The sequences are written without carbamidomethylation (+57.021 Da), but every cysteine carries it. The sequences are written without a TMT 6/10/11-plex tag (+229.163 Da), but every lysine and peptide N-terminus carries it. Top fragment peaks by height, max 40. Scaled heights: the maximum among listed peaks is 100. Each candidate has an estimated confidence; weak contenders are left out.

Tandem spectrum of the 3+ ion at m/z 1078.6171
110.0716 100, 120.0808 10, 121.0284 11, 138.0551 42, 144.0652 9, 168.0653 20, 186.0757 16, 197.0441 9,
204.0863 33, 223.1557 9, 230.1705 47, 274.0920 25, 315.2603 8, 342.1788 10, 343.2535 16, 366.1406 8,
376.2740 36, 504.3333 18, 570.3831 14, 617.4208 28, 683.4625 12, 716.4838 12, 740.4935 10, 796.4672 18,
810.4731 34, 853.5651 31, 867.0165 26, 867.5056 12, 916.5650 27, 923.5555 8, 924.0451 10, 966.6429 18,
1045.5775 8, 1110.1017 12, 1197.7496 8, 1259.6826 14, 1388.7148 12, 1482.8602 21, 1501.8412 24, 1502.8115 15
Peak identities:
376.2740: y1
504.3333: y2
617.4208: y3
716.4838: y4
916.5650: y6
1259.6826: y9
1501.8412: y11
343.2535: b1
570.3831: b3
683.4625: b4
740.4935: b5
853.5651: b6
966.6429: b7
1482.8602: b12
810.4731: b13²⁺
867.0165: b14²⁺
923.5555: b15²⁺
1045.5775: b17²⁺
1110.1017: b18²⁺
315.2603: a1
110.0716: immonium H
230.1705: tag ion
Plausible peptides:
1) LLNLGLITESQAHILEDEVAEVLQK	99%
Mods: only the fixed ones
Theoretical neutral mass: 3232.8324 Da
Mass error: -0.9 ppm
Explained intensity: 65%
Cleavages seen: 18 of 24
Observed mass: 3232.829 Da
Stretches of unproven order: L2-N3, T8-A12, A20-E21

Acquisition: Species of origin: Canis lupus familiaris. Sample conditions: material: cerebrospinal fluid. Cleaved with trypsin. Which instrument? Q Exactive Plus.